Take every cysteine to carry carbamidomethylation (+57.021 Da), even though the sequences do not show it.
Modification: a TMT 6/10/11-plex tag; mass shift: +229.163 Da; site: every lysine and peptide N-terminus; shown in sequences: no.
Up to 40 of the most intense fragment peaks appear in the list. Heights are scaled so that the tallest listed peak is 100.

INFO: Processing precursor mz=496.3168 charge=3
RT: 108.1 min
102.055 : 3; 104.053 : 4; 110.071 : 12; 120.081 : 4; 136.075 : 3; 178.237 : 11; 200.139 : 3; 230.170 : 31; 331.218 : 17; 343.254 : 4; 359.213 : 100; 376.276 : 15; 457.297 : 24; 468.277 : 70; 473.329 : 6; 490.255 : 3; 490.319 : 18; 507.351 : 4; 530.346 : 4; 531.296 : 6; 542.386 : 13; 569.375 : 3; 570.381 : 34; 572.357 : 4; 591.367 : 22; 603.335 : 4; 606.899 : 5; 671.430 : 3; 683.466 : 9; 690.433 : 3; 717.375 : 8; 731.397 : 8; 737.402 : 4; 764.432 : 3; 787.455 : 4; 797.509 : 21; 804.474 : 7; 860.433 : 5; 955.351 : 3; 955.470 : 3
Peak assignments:
230.170  whole tag
343.254  b1
376.276  y1
457.297  b2
490.319  y2
542.386  a3
570.381  b3
591.367  y3
683.466  b4
690.433  y4
787.455  y5-NH3
797.509  b5
804.474  y5
Best candidate: INIINVTNK
How sure: 99%
PTMs: only the fixed ones | Precursor mass error: +0.1 ppm | Intensity explained: 40% | Bonds covered: 8 of 8 | Protein match: Eukaryotic translation initiation factor 2A (EIF2A, A0ABI7WQC4) | Species: Felis catus | Stretches of unproven order: none

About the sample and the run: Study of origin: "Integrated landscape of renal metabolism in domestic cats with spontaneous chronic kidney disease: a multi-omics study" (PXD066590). organism=Felis catus. Sample details: material: kidney medulla. Enzymatic digestion was performed using trypsin. Mass spectrometer: Orbitrap Fusion Lumos.